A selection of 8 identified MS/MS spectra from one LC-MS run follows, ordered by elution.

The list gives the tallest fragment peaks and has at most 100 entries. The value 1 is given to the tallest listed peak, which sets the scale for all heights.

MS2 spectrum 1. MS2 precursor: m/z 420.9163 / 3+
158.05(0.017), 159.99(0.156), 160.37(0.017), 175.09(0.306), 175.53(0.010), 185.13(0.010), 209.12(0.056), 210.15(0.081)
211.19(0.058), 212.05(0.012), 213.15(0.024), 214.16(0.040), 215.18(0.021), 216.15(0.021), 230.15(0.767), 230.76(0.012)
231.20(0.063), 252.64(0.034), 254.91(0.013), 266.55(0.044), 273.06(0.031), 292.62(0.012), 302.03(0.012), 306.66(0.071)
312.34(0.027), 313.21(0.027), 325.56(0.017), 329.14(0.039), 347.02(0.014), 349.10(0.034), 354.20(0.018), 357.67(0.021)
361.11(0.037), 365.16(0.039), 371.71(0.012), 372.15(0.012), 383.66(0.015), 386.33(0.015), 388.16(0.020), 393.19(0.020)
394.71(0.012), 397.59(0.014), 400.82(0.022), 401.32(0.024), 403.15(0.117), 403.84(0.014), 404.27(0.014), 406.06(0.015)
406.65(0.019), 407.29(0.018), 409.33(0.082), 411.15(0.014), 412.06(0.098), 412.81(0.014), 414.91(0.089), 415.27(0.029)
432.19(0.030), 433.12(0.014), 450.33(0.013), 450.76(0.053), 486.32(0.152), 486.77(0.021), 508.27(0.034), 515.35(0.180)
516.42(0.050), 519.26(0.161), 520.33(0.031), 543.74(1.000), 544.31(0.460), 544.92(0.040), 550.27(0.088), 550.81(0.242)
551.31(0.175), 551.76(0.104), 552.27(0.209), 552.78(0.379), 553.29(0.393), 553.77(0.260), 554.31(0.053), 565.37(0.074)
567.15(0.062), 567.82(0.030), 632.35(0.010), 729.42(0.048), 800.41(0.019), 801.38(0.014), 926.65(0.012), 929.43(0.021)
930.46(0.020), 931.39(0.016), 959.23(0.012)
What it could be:
#1 [TMTpro]-RAPLSAADR (0.99)
Annotation: {"543.74": "b8++", "175.09": "y1+", "515.35": "b2-NH3+", "519.26": "y5+", "486.32": "b7++", "450.76": "b6++", "516.42": "b2-NH3+ isotope", "729.42": "y7+", "365.16": "y7++", "361.11": "y3+", "520.33": "y5+ isotope", "432.19": "y4+", "400.82": "y8++"}

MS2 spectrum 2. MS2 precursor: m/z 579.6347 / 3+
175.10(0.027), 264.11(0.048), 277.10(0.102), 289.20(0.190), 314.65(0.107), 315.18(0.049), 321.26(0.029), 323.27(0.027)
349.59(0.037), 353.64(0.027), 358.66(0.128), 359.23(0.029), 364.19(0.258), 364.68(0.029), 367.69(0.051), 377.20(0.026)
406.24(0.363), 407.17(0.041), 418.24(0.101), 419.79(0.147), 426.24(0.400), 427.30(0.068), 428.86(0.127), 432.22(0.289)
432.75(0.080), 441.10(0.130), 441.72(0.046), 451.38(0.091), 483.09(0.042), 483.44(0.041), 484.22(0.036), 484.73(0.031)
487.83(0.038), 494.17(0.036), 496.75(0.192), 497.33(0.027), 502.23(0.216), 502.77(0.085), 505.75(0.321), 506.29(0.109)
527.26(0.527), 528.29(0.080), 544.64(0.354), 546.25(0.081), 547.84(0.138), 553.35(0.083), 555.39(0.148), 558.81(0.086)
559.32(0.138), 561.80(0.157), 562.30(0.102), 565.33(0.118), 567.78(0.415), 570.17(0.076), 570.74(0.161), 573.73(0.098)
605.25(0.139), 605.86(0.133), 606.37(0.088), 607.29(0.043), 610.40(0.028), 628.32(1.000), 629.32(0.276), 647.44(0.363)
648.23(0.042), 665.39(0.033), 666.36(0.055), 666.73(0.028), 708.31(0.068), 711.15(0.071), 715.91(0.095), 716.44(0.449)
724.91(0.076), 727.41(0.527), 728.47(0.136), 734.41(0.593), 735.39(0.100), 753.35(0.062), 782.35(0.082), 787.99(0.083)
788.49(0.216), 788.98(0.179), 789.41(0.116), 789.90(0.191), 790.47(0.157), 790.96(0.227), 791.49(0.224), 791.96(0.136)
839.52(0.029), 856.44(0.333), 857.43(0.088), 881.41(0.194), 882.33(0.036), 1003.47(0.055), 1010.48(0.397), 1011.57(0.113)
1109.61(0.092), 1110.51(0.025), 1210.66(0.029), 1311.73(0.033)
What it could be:
#1 [TMTpro]-TPSGSFEVTTHGGR (0.99)
Annotation: {"628.32": "y6+", "734.41": "b5+", "727.41": "y7+", "527.26": "y5+", "716.44": "b5-H2O+", "426.24": "y4+", "1010.48": "b7+", "406.24": "b1+", "647.44": "b4+ or b10-H2O++", "856.44": "y8+", "505.75": "b7++", "629.32": "y6+ isotope", "364.19": "y7++", "502.23": "y9++", "881.41": "b6+", "496.75": "b7-H2O++", "289.20": "y3+", "555.39": "b8++", "419.79": "y8-H2O++", "728.47": "y7+ isotope", "605.86": "b9++", "428.86": "y8++", "565.33": "y11-H2O++", "1011.57": "b7+ isotope", "314.65": "y6++", "562.30": "a3+", "735.39": "b5+ isotope", "573.73": "precursor-H2O+++", "715.91": "b11-H2O++", "1109.61": "b8+", "857.43": "y8+ isotope", "546.25": "y10++ or b8-H2O++", "528.29": "y5+ isotope", "724.91": "b11++", "427.30": "y4+ isotope", "753.35": "b12++", "666.36": "y13++", "1003.47": "y9+", "264.11": "y5++", "407.17": "b1+ isotope", "882.33": "b6+ isotope", "1311.73": "b10+", "1210.66": "b9+", "610.40": "y6-H2O+", "175.10": "y1+", "1110.51": "b8+ isotope"}

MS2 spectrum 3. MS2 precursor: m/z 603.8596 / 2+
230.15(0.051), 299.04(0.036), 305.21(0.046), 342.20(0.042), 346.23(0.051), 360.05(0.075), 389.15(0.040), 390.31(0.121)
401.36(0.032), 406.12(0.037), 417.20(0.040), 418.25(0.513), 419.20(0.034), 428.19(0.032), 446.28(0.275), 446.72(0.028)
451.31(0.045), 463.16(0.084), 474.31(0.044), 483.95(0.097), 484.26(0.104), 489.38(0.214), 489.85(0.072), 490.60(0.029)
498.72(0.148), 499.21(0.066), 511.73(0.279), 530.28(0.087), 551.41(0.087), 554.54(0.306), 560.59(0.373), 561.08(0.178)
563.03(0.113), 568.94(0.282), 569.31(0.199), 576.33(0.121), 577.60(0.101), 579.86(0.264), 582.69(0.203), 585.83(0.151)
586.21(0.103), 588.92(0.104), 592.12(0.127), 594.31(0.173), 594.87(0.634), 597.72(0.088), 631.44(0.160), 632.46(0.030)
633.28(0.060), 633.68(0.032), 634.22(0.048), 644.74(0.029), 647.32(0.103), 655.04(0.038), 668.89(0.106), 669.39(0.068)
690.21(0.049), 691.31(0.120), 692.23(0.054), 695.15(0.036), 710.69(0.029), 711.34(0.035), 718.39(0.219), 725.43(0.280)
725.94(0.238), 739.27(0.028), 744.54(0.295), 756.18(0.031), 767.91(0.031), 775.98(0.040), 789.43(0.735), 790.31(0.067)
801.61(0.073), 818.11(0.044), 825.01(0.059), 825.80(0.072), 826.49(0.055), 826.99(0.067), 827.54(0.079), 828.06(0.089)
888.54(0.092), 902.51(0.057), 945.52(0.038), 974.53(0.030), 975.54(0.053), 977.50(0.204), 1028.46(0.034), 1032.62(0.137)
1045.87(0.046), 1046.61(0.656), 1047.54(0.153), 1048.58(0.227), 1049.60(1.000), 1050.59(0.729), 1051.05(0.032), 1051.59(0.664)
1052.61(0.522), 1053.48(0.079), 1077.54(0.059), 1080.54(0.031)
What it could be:
#1 [TMTpro]-IAAALGSGSR (0.99)
Annotation: {"789.43": "y9+", "594.87": "precursor-H2O++", "418.25": "b1+", "560.59": "b3+", "744.54": "b5+", "718.39": "y8+", "489.38": "b2+", "631.44": "b4+", "1032.62": "b9+", "390.31": "a1+", "576.33": "y6+", "647.32": "y7+", "888.54": "b7+", "463.16": "y5+", "801.61": "b6+", "790.31": "y9+ isotope", "945.52": "b8+", "419.20": "b1+ isotope", "632.46": "b4+ isotope"}

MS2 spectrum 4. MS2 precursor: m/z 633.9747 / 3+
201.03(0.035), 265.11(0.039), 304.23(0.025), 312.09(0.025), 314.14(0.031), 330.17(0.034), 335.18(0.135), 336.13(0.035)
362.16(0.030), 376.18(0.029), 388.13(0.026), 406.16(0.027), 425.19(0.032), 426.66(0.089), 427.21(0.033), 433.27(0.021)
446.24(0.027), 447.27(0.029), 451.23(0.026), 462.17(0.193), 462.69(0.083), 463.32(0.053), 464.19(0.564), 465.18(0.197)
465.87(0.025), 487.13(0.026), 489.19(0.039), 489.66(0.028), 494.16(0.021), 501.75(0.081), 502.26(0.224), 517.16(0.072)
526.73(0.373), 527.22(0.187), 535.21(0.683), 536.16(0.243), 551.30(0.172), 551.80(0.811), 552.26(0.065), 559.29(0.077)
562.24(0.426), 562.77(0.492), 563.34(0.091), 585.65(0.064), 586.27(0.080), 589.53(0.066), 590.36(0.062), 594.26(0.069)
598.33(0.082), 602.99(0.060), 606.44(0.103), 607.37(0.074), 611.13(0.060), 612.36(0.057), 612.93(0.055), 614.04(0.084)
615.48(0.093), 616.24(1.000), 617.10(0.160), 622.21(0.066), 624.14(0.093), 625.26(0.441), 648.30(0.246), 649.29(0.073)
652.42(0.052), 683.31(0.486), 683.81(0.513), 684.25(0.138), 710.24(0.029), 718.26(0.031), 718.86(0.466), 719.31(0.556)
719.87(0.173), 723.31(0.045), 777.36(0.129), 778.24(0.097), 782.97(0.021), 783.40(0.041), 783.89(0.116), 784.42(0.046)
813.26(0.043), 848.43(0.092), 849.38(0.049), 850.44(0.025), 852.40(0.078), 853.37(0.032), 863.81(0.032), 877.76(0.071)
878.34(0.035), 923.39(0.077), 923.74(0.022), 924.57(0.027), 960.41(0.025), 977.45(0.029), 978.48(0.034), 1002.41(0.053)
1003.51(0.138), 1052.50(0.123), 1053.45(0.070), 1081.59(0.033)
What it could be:
#1 [TMTpro]-AFAEEAEAELAEC[Carbamidomethyl]R (0.90)
Annotation: {"535.21": "y4+", "464.19": "y3+", "719.31": "b11++", "683.81": "b10++", "562.77": "b8++", "526.73": "b7++", "648.30": "y5+", "536.16": "y4+ isotope", "465.18": "y3+ isotope", "335.18": "y2+", "777.36": "y6+", "1052.50": "b7+", "848.43": "y7+", "852.40": "b5+", "923.39": "b6+", "649.29": "y5+ isotope", "1053.45": "b7+ isotope", "849.38": "y7+ isotope", "723.31": "b4+", "783.40": "b12++", "489.19": "y8++", "853.37": "b5+ isotope", "977.45": "y8+", "376.18": "b1+"}

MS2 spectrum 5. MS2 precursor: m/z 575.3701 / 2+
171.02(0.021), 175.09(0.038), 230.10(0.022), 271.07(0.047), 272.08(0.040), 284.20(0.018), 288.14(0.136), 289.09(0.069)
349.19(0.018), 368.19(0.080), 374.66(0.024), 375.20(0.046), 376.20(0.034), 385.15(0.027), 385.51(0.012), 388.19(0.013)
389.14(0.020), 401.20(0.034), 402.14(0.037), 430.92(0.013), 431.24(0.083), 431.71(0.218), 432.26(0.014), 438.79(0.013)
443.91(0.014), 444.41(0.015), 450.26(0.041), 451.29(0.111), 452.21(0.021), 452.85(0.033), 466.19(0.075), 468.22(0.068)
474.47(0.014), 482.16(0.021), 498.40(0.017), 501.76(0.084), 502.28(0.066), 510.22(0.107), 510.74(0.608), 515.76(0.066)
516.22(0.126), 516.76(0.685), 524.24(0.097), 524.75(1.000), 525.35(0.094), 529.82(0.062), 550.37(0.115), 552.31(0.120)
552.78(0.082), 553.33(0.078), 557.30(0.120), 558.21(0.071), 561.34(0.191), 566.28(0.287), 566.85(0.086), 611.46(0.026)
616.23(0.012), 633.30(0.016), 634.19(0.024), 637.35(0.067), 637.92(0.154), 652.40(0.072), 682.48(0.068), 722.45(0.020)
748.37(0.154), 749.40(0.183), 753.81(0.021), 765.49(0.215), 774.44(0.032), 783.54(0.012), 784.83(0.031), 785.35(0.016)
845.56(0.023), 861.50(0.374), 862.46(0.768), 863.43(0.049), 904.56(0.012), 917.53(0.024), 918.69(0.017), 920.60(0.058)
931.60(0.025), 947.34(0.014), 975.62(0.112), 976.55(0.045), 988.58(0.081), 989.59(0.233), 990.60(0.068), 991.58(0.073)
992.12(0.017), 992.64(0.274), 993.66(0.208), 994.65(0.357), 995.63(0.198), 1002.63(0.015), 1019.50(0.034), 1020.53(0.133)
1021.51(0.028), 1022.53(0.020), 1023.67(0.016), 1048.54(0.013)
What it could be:
#1 [TMTpro]-YALLPLR (0.99)
Annotation: {"862.46": "b5+", "566.28": "precursor-H2O++", "765.49": "b4+", "288.14": "y2+", "975.62": "b6+", "368.19": "y3-NH3+", "652.40": "b3+", "468.22": "b1+", "682.48": "y6+", "863.43": "b5+ isotope", "271.07": "y2-NH3+", "976.55": "b6+ isotope", "175.09": "y1+", "385.15": "y3+", "611.46": "y5+"}

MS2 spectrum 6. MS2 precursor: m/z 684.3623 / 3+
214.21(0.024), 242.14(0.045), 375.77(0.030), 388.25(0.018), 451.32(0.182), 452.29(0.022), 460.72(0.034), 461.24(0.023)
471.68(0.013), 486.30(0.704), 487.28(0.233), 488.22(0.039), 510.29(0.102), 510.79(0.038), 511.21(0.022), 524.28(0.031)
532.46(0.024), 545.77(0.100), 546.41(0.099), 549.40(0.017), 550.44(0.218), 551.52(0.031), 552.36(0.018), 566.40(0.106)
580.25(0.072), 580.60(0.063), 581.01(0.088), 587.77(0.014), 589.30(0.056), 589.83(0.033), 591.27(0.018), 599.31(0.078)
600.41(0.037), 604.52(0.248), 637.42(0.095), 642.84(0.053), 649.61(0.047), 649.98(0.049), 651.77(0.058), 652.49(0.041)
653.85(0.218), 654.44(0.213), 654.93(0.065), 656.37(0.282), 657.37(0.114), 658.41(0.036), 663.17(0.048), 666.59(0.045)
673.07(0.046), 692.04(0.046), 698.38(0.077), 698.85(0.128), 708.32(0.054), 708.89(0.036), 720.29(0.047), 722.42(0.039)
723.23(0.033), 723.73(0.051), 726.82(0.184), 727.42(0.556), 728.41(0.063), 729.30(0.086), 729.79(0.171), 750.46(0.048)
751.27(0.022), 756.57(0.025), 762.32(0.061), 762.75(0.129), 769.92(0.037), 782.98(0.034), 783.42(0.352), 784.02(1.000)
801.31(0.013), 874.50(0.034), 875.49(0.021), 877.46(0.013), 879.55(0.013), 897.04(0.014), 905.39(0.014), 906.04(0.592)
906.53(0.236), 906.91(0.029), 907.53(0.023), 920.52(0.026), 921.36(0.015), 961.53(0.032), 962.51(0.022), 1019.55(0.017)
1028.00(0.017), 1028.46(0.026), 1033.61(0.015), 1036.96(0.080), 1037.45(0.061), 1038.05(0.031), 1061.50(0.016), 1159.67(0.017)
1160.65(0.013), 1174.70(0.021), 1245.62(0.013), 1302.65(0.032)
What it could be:
#1 [TMTpro]-AGASAEEVASFAGIPVDR (0.99)
Annotation: {"486.30": "y4+", "727.42": "y7+", "783.42": "b14++", "656.37": "y6+", "487.28": "y4+ isotope", "653.85": "b11-H2O++", "726.82": "b13++", "698.85": "b12++", "657.37": "y6+ isotope", "566.40": "y11++", "510.29": "b8++", "545.77": "b9++", "599.31": "y5+", "728.41": "y7+ isotope", "600.41": "y5+ isotope", "874.50": "y8+", "961.53": "y9+", "920.52": "b7+", "962.51": "y9+ isotope", "875.49": "y8+ isotope", "921.36": "b7+ isotope"}

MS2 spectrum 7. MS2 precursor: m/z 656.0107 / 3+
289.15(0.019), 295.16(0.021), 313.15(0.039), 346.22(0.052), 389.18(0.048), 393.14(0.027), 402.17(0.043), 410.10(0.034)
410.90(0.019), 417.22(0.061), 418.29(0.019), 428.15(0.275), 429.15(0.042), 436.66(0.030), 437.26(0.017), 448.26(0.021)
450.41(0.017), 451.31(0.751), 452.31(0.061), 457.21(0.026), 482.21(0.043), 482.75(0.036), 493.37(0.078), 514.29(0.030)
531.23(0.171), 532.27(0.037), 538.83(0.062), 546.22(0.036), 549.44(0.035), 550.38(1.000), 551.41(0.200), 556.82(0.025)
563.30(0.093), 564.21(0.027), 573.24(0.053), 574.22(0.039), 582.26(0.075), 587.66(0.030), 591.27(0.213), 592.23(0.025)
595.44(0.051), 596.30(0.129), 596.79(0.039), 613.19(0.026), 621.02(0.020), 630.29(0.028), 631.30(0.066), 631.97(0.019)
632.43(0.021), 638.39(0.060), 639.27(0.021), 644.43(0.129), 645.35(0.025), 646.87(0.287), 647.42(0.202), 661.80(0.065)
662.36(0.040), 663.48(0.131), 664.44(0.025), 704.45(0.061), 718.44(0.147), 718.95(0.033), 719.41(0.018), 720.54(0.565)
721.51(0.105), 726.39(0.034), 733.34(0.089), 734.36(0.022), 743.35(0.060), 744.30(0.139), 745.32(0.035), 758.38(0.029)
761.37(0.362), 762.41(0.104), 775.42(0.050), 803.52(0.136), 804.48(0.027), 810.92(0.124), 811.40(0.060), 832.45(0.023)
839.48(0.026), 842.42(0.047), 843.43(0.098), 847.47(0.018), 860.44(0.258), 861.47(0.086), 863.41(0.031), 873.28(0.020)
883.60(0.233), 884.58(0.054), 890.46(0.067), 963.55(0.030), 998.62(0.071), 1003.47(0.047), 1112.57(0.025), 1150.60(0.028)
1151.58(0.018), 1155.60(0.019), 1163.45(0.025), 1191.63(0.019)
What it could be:
#1 [TMTpro]-IATNVC[Carbamidomethyl]LDMLNAGNR (0.90)
Annotation: {"531.23": "y5+", "718.44": "b10++", "803.52": "b5+", "644.43": "y6+", "596.30": "b8++", "810.92": "b12++", "890.46": "y8+", "417.22": "y4+", "704.45": "b4+", "346.22": "y3+", "1003.47": "y9+", "532.27": "y5+ isotope", "963.55": "b6+", "804.48": "b5+ isotope", "645.35": "y6+ isotope", "1163.45": "y10+", "1191.63": "b8+"}

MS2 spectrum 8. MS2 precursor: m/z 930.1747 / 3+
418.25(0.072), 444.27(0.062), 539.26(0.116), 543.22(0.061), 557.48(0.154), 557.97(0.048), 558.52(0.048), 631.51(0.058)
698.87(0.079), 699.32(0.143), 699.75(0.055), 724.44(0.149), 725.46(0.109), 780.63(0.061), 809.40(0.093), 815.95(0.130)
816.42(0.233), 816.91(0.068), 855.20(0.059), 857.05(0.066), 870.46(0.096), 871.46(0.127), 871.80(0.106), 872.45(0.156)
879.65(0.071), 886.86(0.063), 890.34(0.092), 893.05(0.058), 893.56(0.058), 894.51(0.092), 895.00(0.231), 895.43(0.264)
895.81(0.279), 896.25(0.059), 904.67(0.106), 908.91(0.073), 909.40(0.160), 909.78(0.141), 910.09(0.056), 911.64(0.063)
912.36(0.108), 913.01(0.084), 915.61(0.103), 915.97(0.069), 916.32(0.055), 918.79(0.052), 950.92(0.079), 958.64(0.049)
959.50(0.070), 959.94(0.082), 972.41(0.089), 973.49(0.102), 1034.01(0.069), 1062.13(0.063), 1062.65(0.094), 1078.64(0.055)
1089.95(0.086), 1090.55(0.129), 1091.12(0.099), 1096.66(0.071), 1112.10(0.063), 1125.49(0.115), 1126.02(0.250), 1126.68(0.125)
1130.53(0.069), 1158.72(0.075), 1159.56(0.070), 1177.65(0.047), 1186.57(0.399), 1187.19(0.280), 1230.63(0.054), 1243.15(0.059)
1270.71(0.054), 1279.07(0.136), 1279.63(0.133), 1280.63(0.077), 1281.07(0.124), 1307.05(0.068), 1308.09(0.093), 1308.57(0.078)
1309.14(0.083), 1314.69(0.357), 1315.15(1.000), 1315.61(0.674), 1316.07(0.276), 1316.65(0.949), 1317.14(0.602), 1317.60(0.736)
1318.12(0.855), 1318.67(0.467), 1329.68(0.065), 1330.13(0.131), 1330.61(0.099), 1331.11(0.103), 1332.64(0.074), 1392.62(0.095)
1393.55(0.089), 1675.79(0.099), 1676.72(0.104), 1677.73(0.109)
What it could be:
#1 [TMTpro]-ILTVRPEPGEYAWTFGGAPPVAR (0.90)
Annotation: {"1186.57": "y22++", "1126.02": "b18++", "816.42": "b12++", "909.40": "b13++", "557.48": "b7++", "724.44": "y8+", "1090.55": "b17++", "871.46": "y9+", "539.26": "y5+", "1676.72": "y16+ isotope", "1675.79": "y16+", "1392.62": "y13+", "1308.09": "b22++", "972.41": "y10+", "1393.55": "y13+ isotope", "959.94": "b14++", "698.87": "b10++", "1158.72": "y11+", "418.25": "b1+", "1096.66": "b7-NH3+", "444.27": "b5++", "780.63": "b11++"}

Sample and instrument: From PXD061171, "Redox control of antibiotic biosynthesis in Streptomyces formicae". organism=Streptomyces formicae. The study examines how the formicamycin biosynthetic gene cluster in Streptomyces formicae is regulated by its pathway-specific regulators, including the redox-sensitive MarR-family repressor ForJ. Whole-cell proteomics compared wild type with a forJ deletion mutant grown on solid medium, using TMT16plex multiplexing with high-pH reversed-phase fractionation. enzyme=trypsin. Mass spectrometer: Orbitrap Eclipse. Fragmentation method: CID. Expect fragment mass errors of up to 0.5 m/z.